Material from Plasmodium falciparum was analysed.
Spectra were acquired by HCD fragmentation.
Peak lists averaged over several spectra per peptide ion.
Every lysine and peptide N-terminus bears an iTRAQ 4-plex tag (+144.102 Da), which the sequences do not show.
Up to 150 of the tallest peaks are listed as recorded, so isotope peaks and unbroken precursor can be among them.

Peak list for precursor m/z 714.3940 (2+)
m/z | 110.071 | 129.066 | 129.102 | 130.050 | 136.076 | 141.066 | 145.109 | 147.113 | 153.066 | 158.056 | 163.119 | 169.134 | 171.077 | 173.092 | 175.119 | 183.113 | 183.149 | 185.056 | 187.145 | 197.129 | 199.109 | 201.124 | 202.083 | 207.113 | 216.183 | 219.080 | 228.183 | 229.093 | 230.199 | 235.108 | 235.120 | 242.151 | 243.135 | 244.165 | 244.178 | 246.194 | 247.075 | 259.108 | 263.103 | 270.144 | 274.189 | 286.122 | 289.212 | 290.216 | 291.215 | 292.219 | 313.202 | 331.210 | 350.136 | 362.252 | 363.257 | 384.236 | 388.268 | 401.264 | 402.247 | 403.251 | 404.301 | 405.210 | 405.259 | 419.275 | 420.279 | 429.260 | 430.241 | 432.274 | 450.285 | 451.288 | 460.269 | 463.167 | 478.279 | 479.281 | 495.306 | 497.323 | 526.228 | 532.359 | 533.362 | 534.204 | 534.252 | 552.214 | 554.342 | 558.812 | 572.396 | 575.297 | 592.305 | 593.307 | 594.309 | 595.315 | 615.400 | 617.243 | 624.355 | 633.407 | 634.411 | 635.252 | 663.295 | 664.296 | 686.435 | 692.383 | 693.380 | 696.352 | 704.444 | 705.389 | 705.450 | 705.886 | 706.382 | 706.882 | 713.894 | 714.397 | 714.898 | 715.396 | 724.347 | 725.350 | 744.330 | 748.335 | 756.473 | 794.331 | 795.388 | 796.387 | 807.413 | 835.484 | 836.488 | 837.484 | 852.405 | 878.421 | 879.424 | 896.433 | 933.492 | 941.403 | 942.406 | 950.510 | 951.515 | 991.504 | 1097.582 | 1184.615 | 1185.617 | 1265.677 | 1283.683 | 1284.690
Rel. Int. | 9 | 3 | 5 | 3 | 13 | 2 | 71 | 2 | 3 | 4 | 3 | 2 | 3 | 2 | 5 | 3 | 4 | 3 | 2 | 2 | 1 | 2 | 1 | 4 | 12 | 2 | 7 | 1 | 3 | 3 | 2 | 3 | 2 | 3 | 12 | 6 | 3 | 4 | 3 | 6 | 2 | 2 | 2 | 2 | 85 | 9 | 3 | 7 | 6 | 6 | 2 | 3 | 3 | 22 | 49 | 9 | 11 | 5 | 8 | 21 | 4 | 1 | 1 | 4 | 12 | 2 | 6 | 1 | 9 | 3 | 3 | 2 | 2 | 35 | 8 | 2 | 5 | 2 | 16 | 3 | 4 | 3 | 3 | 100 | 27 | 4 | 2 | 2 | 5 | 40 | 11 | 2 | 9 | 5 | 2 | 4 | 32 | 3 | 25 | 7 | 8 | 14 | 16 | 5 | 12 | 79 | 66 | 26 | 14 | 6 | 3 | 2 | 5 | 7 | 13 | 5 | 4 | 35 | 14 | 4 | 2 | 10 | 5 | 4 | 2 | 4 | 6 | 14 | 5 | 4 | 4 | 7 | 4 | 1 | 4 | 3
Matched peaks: 291.22 y(1) +K, 419.28 y(2) +Q, 532.36 y(3) +L, 633.41 y(4) +T, 704.44 y(5) +A, 835.48 y(6) +M, 950.51 y(7) +D, 1097.58 y(8) +F, 1184.62 y(9) +S, 244.18 b(1) +V, 331.21 b(2) +S, 478.28 b(3) +F, 593.31 b(4) +D, 724.35 b(5) +M, 795.39 b(6) +A, 896.43 b(7) +T, 274.19 y(1)-NH3, 401.26 y(2)-H2O, 402.25 y(2)-NH3, 615.40 y(4)-H2O, 686.44 y(5)-H2O, 933.49 y(7)-NH3, 313.20 b(2)-H2O, 460.27 b(3)-H2O, 575.30 b(4)-H2O, 878.42 b(7)-H2O, 991.50 b(8)-H2O, 216.18 a(1), 450.29 a(3), 696.35 a(5), 705.39 precursor-H2O++, 705.89 precursor-NH3++, 714.40 precursor++, 173.09 AT internal, 207.11 SF-CO internal, 219.08 DM-CO internal, 235.11 SF internal, 242.15 LQ internal, 247.08 DM internal, 263.10 FD internal, 350.14 SFD internal, 145.11 whole tag, 292.22 y(1) M+1, 403.25 y(2)-NH3 M+1, 420.28 y(2) M+1, 451.29 a(3) M+1, 479.28 b(3) M+1, 533.36 y(3) M+1, 594.31 b(4) M+1, 595.32 b(4) M+2, 634.41 y(4) M+1, 705.45 y(5) M+1, 706.38 precursor-NH3++ M+1, 706.88 precursor-NH3++ M+2, 714.90 precursor++ M+1, 715.40 precursor++ M+2, 725.35 b(5) M+1, 796.39 b(6) M+1, 836.49 y(6) M+1, 837.48 y(6) M+2, 879.42 b(7)-H2O M+1, 951.52 y(7) M+1, 1185.62 y(9) M+1
Likeliest peptide: VSFDMATLQK
Estimated confidence: 0.99
Monoisotopic mass: 1426.7734 Da | Explained intensity: 76% | Order not fixed by the main ion series: none